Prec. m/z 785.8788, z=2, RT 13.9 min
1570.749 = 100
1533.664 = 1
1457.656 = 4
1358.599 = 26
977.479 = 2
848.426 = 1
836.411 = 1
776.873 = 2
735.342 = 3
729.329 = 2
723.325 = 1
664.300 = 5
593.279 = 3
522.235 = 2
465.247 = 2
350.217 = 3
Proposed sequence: LVHDEELAAAMSER 99%
Monoisotopic mass: 1569.7457 Da; Precursor error: -1.7 ppm; Matched intensity: 99%; From protein: DNA topoisomerase (Amuc_0898, B2UQJ6)
Fragment matches: p = 1570.75, y12 = 1358.60, y6 = 664.30, y13 = 1457.66, y5 = 593.28, y7 = 735.34, b3 = 350.22, y9 = 977.48, p-18^2 = 776.87, y13^2 = 729.33, y4 = 522.24, b4 = 465.25, y8 = 848.43, b6 = 723.33, b7 = 836.41

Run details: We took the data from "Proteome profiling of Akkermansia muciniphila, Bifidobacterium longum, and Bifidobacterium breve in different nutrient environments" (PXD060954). Sample from Akkermansia muciniphila ATCC BAA-835. The sample: strain: ATCC BAA-835; treatment: monoculture; medium: BHI base medium; material: cell pellet; time: 24 h. Proteolysis was carried out with trypsin. Mass spectrometer used: timsTOF Pro.